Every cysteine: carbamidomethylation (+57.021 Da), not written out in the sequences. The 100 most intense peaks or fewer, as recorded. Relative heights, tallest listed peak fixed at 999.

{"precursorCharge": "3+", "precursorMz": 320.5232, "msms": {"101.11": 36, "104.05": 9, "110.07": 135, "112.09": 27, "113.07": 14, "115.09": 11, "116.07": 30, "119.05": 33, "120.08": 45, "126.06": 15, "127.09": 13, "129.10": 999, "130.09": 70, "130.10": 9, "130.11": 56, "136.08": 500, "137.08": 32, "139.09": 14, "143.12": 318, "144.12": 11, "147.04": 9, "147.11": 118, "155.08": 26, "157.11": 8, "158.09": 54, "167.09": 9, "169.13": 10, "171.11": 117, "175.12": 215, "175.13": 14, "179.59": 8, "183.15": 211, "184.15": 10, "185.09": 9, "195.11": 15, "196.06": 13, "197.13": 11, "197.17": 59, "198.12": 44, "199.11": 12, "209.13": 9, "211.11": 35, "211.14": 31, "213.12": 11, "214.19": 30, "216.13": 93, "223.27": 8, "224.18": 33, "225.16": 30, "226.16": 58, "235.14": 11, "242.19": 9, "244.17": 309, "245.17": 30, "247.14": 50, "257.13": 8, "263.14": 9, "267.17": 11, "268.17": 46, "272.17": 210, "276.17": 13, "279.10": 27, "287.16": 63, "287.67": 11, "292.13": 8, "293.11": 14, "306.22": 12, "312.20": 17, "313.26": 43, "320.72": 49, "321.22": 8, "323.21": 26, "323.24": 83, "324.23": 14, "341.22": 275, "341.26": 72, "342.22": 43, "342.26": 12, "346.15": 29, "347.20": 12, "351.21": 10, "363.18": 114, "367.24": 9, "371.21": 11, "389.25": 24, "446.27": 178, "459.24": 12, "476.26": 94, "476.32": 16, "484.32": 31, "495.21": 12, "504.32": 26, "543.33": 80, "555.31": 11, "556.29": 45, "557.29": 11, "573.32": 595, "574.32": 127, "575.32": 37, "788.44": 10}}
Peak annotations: 147.11 (y1), 244.17 (y2), 341.22 (y3), 171.11 (y3^2), 242.19 (b2), 341.26 (b3), 504.32 (b4), 129.10 (y1-H2O), 130.09 (y1-NH3), 226.16 (y2-H2O), 323.21 (y3-H2O), 224.18 (b2-H2O), 225.16 (b2-NH3), 323.24 (b3-H2O), 324.23 (b3-NH3), 101.11 (a1), 214.19 (a2), 313.26 (a3), 476.32 (a4), 136.08 (Imm-Y), 130.11 (y1-H2O iso1), 137.08 (Imm-Y iso1), 245.17 (y2 iso1), 342.22 (y3 iso1), 342.26 (b3 iso1)
Peptide call: KIVYDPPK
Reliability: high
Modified residues: none; Formula: C46H74N10O12; Error: -1.0 ppm; Explained intensity: 46%; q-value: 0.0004; From protein: Cytochrome c1, heme protein, mitochondrial (cyt-1, P07142); Residues: 308-315; Species: Neurospora crassa; Precursor neutral mass: 958.548 Da; Stretches of unproven order: K1-I2

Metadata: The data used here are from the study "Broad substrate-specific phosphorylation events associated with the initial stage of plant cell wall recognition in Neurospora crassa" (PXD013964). In terms of species, the sample is from Neurospora crassa. Recorded for this sample: strain: FGSC 2489; genotype: wild type; medium: Vogel's salts, pre-grown on 2% sucrose; treatment: cellobiose; dose: 0.5%; time: 2 minute. Protein cleavage by trypsin. Tandem mass spectra were obtained on Q Exactive.